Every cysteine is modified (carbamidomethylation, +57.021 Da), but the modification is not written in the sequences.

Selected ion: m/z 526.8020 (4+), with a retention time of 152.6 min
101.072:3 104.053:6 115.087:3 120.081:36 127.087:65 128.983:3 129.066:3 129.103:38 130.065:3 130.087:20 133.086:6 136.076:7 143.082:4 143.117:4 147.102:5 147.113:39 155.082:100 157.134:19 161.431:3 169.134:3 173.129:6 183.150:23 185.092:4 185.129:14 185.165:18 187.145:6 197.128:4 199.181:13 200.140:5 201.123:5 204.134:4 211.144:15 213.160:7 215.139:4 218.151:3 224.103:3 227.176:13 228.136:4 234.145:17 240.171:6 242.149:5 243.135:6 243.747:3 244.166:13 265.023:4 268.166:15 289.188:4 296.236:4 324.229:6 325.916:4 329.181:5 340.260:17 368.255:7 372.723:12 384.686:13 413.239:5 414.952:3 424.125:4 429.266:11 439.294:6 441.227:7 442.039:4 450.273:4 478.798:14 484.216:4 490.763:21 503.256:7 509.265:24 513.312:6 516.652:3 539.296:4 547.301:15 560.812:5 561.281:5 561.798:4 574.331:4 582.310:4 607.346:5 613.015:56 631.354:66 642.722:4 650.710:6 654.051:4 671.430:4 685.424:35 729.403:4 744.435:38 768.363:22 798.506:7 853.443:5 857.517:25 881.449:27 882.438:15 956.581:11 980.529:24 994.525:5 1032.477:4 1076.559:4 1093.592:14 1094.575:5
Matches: {"GPLPLRDDNGIVLLGERAAK": "very strong"}
Formula: C92H158N28O28
Bond coverage: 10 of 19
Protein match: Serine/threonine-protein kinase mTOR (MTOR, P42345)
Position in protein: 1370-1389
Species: Homo sapiens
Precursor neutral mass: 2103.179 Da
Order taken from the database: G1-P2, P4-I11, E16-R17
Fragment annotation: 115.087 internal AA-CO; 127.087 a2; 129.103 y1-H2O; 130.087 y1-NH3; 143.082 internal AA; 147.113 y1; 155.082 b2; 183.150 internal PL-CO; 185.165 internal IV-CO; 199.181 internal LL-CO; 200.140 y2-H2O; 201.123 y2-NH3; 211.144 internal PL; 213.160 internal IV; 218.151 y2; 227.176 internal LL; 240.171 a3; 268.166 b3; 289.188 y3; 324.229 internal LPL; 372.723 y7^2+; 413.239 internal LLGE; 429.266 y8^2+; 478.798 y9^2+; 509.265 b10-H2O^2+; 574.331 y5; 613.015 y17^3+; 631.354 y6; 650.710 y18^3+; 744.435 y7; 857.517 y8; 956.581 y9

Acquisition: Sample source (organism): Homo sapiens. Sample details: method: Q Exactive, LC-MS/MS. Protease for the digest: trypsin. Precursor fragmentation: HCD.